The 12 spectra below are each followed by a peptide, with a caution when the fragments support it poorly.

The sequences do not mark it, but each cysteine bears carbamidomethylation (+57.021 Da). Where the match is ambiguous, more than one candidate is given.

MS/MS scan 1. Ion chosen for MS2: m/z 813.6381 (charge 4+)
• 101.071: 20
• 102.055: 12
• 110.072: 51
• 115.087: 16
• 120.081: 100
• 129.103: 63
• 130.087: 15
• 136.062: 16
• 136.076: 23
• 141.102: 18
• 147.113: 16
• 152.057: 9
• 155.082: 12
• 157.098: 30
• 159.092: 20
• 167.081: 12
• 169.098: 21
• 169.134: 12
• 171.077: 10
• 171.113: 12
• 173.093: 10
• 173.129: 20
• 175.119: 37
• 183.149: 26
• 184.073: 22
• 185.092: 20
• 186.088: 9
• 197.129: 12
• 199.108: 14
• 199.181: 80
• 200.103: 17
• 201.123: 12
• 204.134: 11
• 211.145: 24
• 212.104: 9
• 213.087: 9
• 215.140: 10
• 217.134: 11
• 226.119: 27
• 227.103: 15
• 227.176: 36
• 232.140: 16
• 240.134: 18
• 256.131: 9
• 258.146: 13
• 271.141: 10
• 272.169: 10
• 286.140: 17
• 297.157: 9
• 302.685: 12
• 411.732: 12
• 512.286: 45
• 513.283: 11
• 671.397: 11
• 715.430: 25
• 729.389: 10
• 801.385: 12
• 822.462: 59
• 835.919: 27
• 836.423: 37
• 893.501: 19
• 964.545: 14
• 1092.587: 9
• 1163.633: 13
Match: IIVGELGVDEKKPEEPQEES[+79.9663]DHEAPPNGK with an M+1 precursor
ID confidence: possible
Ions assigned: 147.11 -> y1+, 204.13 -> y2+, 512.29 -> y5+, 227.18 -> b2+, 801.39 -> b21+++, 129.10 -> y1-H2O+, 130.09 -> y1-NH3+, 199.18 -> a2+, 101.07 -> imm(Q), 102.06 -> imm(E), 110.07 -> imm(H)

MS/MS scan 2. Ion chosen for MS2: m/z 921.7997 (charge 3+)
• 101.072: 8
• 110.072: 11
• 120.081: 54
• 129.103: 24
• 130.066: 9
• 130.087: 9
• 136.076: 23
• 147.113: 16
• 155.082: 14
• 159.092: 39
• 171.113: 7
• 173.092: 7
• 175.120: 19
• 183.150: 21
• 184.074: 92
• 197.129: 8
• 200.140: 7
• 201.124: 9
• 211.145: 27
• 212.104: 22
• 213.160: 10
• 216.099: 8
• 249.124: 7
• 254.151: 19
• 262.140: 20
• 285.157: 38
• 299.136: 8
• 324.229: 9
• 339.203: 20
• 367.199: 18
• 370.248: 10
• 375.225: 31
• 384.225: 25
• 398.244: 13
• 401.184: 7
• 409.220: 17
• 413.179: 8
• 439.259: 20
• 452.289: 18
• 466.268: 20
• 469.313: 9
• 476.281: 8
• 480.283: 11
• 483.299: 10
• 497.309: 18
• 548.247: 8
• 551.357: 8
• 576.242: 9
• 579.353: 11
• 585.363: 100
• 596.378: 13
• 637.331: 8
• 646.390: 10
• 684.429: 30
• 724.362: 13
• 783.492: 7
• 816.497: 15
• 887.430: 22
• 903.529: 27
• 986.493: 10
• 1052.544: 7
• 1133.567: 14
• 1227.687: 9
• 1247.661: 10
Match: IGNLVVPNSNYCAFEDWVVPILDK with an M+1 precursor
ID confidence: likely
Alternatives: IGNLVVPNSN[+0.9840]YCAFEDWVVPILDK - unlikely
Ions assigned (first sequence): 147.11 -> y1+, 262.14 -> y2+, 375.23 -> y3+, 585.36 -> y5+, 684.43 -> y6+, 783.49 -> y7+, 171.11 -> b2+, 285.16 -> b3+, 398.24 -> b4+, 497.31 -> b5+, 596.38 -> b6+, 129.10 -> y1-H2O+, 130.09 -> y1-NH3+, 480.28 -> b5-NH3+, 579.35 -> b6-NH3+, 370.25 -> a4+, 469.31 -> a5+, 183.15 -> int(PI-CO), 197.13 -> int(VP), 211.15 -> int(PI), 212.10 -> int(PN), 213.16 -> int(LV), 299.14 -> int(PNS), 324.23 -> int(PIL), 384.23 -> int(GNLV), 401.18 -> int(DWV), 413.18 -> int(PNSN), 439.26 -> int(PILD), 576.24 -> int(PNSNY), 120.08 -> imm(F), 136.08 -> imm(Y), 159.09 -> imm(W)

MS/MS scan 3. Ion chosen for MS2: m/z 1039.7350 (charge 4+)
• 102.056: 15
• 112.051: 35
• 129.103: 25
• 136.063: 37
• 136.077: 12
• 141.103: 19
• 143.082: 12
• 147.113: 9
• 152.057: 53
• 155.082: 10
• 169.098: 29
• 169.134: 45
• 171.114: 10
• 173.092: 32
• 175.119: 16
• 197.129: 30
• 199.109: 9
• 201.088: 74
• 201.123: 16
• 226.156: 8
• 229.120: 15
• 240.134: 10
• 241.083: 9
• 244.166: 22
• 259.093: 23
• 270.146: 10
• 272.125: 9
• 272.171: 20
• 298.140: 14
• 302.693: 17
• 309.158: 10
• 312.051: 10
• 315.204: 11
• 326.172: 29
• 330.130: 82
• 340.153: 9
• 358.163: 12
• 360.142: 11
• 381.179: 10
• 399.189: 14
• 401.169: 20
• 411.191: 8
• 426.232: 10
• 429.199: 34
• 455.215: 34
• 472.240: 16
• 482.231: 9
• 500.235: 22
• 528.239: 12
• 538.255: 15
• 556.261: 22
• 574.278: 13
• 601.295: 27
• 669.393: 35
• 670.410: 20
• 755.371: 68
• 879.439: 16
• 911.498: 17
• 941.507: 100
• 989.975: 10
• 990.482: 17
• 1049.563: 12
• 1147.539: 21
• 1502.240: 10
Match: AEEVAPVEETPATEEPAAKEEATETPAETPAET[+79.9663]PKEAPK with an M+1 precursor
ID confidence: probable
Ions assigned: 147.11 -> y1+, 244.17 -> y2+, 315.20 -> y3+, 669.39 -> y6+, 1147.54 -> y10+, 574.28 -> y10++, 201.09 -> b2+, 330.13 -> b3+, 429.20 -> b4+, 500.24 -> b5+, 129.10 -> y1-H2O+, 226.16 -> y2-H2O+, 426.23 -> y4-H2O+, 1049.56 -> y10-H3PO4+, 989.98 -> y19-H3PO4++, 411.19 -> b4-H2O+, 482.23 -> b5-H2O+, 173.09 -> a2+, 472.24 -> a5+, 240.13 -> int(PAA), 270.15 -> int(TPA), 298.14 -> int(EPA), 326.17 -> int(PVE), 340.15 -> int(EEV-H2O), 358.16 -> int(EEV), 360.14 -> int(EET), 399.19 -> int(ETPA), 455.22 -> int(PVEE), 556.26 -> int(PVEET), 102.06 -> imm(E), 990.48 -> y19-H3PO4++ isotope

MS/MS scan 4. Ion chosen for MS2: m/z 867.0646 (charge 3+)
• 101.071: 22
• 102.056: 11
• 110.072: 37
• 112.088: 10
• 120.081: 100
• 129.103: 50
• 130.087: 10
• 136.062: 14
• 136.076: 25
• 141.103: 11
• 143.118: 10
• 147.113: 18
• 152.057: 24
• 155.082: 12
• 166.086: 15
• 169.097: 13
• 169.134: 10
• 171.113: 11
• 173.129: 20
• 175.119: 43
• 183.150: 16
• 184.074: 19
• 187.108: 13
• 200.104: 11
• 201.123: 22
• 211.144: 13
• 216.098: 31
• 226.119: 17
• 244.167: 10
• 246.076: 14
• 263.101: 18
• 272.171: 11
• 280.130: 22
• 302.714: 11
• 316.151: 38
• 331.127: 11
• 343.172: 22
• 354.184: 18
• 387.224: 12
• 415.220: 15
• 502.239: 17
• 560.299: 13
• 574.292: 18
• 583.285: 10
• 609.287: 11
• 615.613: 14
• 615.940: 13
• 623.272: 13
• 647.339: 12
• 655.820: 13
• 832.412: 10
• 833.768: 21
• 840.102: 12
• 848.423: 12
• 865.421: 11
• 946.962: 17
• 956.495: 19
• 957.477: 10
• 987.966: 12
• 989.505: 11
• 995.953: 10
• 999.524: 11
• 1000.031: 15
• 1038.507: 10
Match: RNTRIENS[+79.9663]GHYPQQTAGISQNF with an M+1 precursor
ID confidence: likely
Alternatives: RNT[+79.9663]RIENSGHYPQQTAGISQNF with an M+1 precursor - unlikely; RNT[+79.9663]RIENSGHYPQQTAGISQ[+0.9840]NF - unlikely
Ions assigned (first sequence): 166.09 -> y1+, 280.13 -> y2+, 623.27 -> b10++, 995.95 -> b17++, 263.10 -> y2-NH3+, 354.18 -> b3-H2O+, 574.29 -> b10-H3PO4++, 655.82 -> b11-H3PO4++, 832.41 -> b14-H3PO4++, 946.96 -> b17-H3PO4++, 583.29 -> int(PQQTAG), 101.07 -> imm(Q), 102.06 -> imm(E), 110.07 -> imm(H), 112.09 -> imm(R-NH3), 120.08 -> imm(F), 136.08 -> imm(Y)

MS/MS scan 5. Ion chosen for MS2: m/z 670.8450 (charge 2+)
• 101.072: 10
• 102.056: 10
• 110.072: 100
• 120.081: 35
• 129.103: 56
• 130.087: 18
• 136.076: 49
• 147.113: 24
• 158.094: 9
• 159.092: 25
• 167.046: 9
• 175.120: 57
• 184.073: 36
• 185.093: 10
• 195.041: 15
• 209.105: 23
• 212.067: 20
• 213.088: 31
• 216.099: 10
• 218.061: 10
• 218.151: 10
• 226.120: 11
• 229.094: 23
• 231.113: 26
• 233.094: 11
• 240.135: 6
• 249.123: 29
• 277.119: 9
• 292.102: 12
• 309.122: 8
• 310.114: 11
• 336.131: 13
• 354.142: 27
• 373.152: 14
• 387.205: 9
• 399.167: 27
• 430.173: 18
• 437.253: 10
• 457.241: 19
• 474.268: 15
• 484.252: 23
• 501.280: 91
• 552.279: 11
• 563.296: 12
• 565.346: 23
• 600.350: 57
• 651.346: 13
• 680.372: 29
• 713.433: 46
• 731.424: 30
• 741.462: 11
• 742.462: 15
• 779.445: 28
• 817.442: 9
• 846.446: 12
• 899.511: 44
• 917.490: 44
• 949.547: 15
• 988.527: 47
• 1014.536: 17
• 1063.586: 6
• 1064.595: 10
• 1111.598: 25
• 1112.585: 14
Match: NNPDWIVPQTR with an M+1 precursor
ID confidence: confident
Ions assigned: 175.12 -> y1+, 501.28 -> y4+, 600.35 -> y5+, 713.43 -> y6+, 899.51 -> y7+, 1014.54 -> y8+, 1111.60 -> y9+, 229.09 -> b2+, 158.09 -> y1-NH3+, 387.21 -> y3-NH3+, 484.25 -> y4-NH3+, 212.07 -> b2-NH3+, 309.12 -> b3-NH3+, 399.17 -> int(PDW), 101.07 -> imm(Q), 159.09 -> imm(W)

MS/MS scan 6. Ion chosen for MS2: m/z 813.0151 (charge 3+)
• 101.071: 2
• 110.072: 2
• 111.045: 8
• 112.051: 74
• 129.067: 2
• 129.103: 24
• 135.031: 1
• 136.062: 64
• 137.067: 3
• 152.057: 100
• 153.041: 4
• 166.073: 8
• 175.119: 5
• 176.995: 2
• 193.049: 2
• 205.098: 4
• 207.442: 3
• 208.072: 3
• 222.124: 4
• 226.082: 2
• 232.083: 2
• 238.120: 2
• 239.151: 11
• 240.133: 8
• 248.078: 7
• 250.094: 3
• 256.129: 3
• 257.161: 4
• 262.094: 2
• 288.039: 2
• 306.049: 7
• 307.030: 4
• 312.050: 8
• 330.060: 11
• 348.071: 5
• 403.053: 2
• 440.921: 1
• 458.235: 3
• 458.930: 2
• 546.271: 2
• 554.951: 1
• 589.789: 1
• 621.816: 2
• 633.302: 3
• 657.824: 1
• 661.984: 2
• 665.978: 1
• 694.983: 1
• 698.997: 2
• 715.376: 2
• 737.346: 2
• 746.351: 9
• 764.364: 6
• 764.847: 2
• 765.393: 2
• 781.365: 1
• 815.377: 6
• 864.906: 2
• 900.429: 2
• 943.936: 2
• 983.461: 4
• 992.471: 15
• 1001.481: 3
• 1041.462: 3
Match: KQPS[+79.9663]AVSS[+79.9663]PESSPHGGERPGER with an M+1 precursor
ID confidence: unlikely
Alternatives: KQPSAVS[+79.9663]S[+79.9663]PESSPHGGERPGER with an M+1 precursor - unlikely; KQPS[+79.9663]AVS[+79.9663]SPESSPHGGERPGER with an M+1 precursor - unlikely
Ions assigned (first sequence): 175.12 -> y1+, 458.24 -> y4+, 546.27 -> y10++, 589.79 -> y11++, 633.30 -> y12++, 746.35 -> y14++, 257.16 -> b2+, 737.35 -> y14-H2O++, 1041.46 -> y20-H3PO4++, 239.15 -> b2-H2O+, 240.13 -> b2-NH3+, 101.07 -> imm(Q), 110.07 -> imm(H)

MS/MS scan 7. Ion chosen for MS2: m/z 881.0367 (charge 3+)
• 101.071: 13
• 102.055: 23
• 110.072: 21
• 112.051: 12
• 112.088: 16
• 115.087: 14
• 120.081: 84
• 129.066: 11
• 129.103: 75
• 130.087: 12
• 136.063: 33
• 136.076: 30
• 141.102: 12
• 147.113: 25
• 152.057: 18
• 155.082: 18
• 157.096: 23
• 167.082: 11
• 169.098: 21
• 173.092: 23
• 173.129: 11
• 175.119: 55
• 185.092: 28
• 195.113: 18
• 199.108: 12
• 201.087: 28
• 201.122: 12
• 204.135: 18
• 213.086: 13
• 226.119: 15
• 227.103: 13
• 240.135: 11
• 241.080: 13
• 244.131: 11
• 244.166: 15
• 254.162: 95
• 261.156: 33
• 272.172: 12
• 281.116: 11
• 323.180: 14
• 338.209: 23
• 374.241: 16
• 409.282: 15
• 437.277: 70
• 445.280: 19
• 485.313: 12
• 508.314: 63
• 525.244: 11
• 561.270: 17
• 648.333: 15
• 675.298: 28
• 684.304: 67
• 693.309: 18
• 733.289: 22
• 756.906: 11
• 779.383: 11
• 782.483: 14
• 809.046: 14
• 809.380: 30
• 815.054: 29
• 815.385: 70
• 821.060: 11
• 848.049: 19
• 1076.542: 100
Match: RPS[+79.9663]SDEIRES[+79.9663]MDPSIMGESLSR with an M+2 precursor
ID confidence: possible
Alternatives: RPSS[+79.9663]DEIRES[+79.9663]MDPSIMGESLSR with an M+2 precursor - possible
Ions assigned (first sequence): 175.12 -> y1+, 648.33 -> y6+, 1076.54 -> y10+, 254.16 -> b2+, 323.18 -> b3-H3PO4+, 525.24 -> b5-H3PO4+, 733.29 -> b12-H3PO4++, 102.06 -> imm(E), 112.09 -> imm(R-NH3)

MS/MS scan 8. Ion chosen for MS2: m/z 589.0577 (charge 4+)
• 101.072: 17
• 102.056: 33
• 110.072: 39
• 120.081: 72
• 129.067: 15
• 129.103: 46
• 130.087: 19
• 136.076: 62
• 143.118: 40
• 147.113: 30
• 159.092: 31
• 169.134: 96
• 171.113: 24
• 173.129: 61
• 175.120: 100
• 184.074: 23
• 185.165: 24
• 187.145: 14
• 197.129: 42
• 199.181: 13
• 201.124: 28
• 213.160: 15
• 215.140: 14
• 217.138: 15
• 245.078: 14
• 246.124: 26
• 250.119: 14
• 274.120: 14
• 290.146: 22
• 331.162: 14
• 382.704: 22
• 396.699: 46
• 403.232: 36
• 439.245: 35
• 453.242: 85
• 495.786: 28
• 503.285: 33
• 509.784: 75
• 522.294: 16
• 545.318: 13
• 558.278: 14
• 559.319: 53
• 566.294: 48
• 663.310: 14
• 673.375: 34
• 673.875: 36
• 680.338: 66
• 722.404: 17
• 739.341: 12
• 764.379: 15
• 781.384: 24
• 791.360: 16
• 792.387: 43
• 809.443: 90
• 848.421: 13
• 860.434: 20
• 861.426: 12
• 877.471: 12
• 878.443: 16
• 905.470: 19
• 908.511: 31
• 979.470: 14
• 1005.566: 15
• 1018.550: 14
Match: SNIPEHAKELVDILSRDMQR with an M+2 precursor
ID confidence: possible
Alternatives: SN[+0.9840]IPEHAKELVDILSRDMQR with an M+1 precursor - unlikely
Ions assigned (first sequence): 175.12 -> y1+, 792.39 -> y6+, 396.70 -> y6++, 905.47 -> y7+, 453.24 -> y7++, 1018.55 -> y8+, 509.78 -> y8++, 673.38 -> y11++, 877.47 -> b8+, 558.28 -> y9-H2O++, 184.07 -> b2-H2O+, 860.43 -> b8-NH3+, 101.07 -> imm(Q), 102.06 -> imm(E), 110.07 -> imm(H), 673.88 -> y11++ isotope

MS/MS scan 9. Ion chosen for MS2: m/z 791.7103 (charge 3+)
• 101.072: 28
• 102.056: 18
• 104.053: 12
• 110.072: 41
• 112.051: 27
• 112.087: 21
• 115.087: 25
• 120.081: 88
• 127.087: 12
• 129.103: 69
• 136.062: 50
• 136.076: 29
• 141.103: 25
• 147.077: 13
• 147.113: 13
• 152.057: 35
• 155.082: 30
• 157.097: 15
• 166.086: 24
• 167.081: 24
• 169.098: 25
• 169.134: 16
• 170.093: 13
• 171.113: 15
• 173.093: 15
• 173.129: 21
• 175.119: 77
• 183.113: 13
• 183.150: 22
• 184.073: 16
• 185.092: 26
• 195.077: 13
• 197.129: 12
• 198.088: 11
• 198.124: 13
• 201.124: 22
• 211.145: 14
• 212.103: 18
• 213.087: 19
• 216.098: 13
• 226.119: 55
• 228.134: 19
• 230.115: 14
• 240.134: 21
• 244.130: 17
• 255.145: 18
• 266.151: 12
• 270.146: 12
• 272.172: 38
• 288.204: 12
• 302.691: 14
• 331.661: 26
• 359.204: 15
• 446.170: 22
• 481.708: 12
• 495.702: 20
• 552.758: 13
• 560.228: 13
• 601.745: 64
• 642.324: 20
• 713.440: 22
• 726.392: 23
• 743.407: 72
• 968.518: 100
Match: RRS[+79.9663]S[+79.9663]IMVETALPQPSVTSPR with an M+1 precursor
ID confidence: probable
Ions assigned: 175.12 -> y1+, 272.17 -> y2+, 359.20 -> y3+, 743.41 -> y7+, 968.52 -> y9+, 446.17 -> b6++, 495.70 -> b7++, 560.23 -> b8++, 255.15 -> y2-NH3+, 331.66 -> b5-H3PO4++, 601.75 -> b9-H2O++, 101.07 -> imm(Q), 102.06 -> imm(E), 104.05 -> imm(M), 112.09 -> imm(R-NH3)

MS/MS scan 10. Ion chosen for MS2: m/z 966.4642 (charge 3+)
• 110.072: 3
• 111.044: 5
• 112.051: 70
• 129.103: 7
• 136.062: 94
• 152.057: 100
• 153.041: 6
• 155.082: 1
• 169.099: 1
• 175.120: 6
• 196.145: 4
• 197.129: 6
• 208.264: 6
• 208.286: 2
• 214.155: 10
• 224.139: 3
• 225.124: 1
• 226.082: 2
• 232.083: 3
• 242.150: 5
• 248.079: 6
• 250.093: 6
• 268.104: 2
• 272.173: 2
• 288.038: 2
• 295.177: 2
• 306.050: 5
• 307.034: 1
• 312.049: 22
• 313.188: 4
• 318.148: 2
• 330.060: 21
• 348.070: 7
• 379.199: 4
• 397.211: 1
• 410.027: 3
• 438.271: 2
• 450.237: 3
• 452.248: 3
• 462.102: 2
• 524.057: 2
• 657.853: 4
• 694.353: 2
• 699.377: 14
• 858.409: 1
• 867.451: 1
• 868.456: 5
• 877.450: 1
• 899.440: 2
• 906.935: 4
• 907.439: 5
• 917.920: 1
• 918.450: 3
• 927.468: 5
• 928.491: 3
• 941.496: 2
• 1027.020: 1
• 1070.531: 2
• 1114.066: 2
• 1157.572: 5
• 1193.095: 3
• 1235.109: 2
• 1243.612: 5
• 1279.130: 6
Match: QLATASSSGNPSRSGT[+79.9663]PSTTTKPAGPTTR with an M+1 precursor
ID confidence: possible
Alternatives: QLATASSSGNPSRS[+79.9663]GTPSTTTKPAGPTTR with an M+1 precursor - unlikely; QLATASSSGNPS[+79.9663]RSGTPSTTTKPAGPTTR with an M+1 precursor - unlikely
Ions assigned (first sequence): 175.12 -> y1+, 699.38 -> y7+, 657.85 -> y13++, 242.15 -> b2+, 313.19 -> b3+, 941.50 -> y19-H3PO4++, 1027.02 -> y21-H3PO4++, 1070.53 -> y22-H3PO4++, 1114.07 -> y23-H3PO4++, 1157.57 -> y24-H3PO4++, 1193.10 -> y25-H3PO4++, 1243.61 -> y26-H3PO4++, 1279.13 -> y27-H3PO4++, 224.14 -> b2-H2O+, 225.12 -> b2-NH3+, 295.18 -> b3-H2O+, 397.21 -> b4-NH3+, 214.16 -> a2+

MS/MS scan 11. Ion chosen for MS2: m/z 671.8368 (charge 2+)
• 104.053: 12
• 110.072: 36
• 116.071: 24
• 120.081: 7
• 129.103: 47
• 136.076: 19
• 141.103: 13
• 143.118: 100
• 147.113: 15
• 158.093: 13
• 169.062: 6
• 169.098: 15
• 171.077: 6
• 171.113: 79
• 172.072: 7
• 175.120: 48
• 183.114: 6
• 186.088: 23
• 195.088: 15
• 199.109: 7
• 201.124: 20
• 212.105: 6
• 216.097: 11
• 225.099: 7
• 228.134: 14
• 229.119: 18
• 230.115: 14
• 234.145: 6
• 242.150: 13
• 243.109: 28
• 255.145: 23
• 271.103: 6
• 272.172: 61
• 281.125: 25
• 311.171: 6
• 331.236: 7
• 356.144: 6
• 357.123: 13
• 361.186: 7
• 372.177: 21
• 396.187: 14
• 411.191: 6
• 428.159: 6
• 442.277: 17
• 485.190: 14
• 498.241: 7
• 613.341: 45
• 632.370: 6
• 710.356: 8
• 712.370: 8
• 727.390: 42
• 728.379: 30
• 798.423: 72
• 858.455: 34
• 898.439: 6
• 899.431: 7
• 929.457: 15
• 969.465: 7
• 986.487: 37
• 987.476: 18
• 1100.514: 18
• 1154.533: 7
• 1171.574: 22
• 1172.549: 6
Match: AVANGMANGNGLPR with an M+1 precursor
ID confidence: probable
Ions assigned: 175.12 -> y1+, 272.17 -> y2+, 442.28 -> y4+, 613.34 -> y6+, 727.39 -> y7+, 798.42 -> y8+, 929.46 -> y9+, 986.49 -> y10+, 1100.51 -> y11+, 1171.57 -> y12+, 171.11 -> b2+, 242.15 -> b3+, 158.09 -> y1-NH3+, 255.15 -> y2-NH3+, 710.36 -> y7-NH3+, 969.47 -> y10-NH3+, 1154.53 -> y12-NH3+, 396.19 -> b5-NH3+, 143.12 -> a2+, 172.07 -> int(NG), 186.09 -> int(AN), 243.11 -> int(ANG), 104.05 -> imm(M)

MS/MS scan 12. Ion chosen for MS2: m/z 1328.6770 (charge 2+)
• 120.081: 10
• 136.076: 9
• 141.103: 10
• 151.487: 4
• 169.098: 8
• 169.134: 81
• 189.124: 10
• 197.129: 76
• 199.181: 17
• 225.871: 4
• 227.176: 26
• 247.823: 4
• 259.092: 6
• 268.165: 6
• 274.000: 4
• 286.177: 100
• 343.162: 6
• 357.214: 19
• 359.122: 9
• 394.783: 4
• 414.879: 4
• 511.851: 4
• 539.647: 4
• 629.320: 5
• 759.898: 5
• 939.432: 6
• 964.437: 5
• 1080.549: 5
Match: IIVNEDLETAYKELEEFVYAPVA with an M+1 precursor
ID confidence: possible
Ions assigned: 189.12 -> y2+, 286.18 -> y3+, 357.21 -> y4+, 227.18 -> b2+, 268.17 -> y3-H2O+, 199.18 -> a2+, 141.10 -> int(AP-CO), 169.10 -> int(AP), 169.13 -> int(PV-CO), 197.13 -> int(PV), 259.09 -> int(EE), 343.16 -> int(VNE), 359.12 -> int(NED), 120.08 -> imm(F), 136.08 -> imm(Y)

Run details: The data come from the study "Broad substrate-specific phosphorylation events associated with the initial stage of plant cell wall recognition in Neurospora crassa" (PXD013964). The material is from Neurospora crassa. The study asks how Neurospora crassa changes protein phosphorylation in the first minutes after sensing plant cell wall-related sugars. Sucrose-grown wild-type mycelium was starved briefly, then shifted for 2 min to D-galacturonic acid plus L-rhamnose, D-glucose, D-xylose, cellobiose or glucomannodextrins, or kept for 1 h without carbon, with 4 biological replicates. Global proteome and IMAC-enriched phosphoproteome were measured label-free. Peptides were generated by digestion with trypsin. Mass spectrometer used: Q Exactive.